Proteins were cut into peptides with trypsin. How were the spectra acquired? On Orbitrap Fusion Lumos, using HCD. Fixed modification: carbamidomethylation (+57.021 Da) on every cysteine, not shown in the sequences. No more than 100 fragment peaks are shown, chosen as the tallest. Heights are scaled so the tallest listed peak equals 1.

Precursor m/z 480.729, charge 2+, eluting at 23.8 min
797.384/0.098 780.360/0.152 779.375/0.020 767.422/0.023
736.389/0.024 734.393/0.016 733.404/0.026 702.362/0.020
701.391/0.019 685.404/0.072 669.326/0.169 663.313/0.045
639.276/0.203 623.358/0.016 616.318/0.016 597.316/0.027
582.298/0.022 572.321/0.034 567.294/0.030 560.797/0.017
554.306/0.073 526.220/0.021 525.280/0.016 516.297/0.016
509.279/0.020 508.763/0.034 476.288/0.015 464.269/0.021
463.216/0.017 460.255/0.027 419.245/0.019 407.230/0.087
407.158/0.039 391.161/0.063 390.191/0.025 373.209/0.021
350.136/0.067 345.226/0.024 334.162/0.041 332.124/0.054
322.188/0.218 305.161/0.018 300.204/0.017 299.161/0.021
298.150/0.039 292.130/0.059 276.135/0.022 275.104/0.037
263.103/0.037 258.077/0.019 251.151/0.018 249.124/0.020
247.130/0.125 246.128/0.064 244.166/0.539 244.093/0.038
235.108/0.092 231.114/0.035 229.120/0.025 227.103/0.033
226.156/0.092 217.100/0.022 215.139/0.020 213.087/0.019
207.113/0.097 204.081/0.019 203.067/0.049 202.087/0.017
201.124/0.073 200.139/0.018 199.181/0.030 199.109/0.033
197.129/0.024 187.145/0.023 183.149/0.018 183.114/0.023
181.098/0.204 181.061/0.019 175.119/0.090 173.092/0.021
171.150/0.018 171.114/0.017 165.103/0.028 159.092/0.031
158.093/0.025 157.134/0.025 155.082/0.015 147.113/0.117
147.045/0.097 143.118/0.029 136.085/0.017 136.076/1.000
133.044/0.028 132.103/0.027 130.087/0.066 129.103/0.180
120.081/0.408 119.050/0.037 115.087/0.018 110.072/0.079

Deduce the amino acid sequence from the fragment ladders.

The precursor at m/z 480.729 with charge 2+ has a neutral mass of 959.443 Da.

The y series is read from the C-terminus and starts from water plus a proton (19.018):
y1 147.113: +128.095 = K
y2 244.166: +97.053 = P
y3 407.230: +163.064 = Y
y5 669.326: +262.096 = a mass that would fit D + F, or M + M
y6 797.384: +128.058 = Q
Delta (MH+ - last y): 163.07 = Y

b series, reading in from the N-terminus, initial value a proton (1.007):
b2 292.130: +291.123 = a mass that would fit Q + Y
b3 407.158: +115.028 = D

Joining the ladders at b 407.158 and y 407.230: 147.07 = F

YQDFYPK matches; calculated mass 959.439 Da.

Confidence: 99%
Peak identities:
* 147.113 = y1
* 244.166 = y2
* 407.230 = y3
* 669.326 = y5
* 797.384 = y6
* 292.130 = b2
* 407.158 = b3
* 129.103 = y1-H2O
* 130.087 = y1-NH3
* 226.156 = y2-H2O
* 779.375 = y6-H2O
* 780.360 = y6-NH3
* 390.191 = y6-H2O++
* 275.104 = b2-NH3
* 235.108 = int DF-CO
* 244.093 = int QD
* 263.103 = int DF
* 391.161 = int QDF
* 120.081 = immonium F
* 136.076 = immonium Y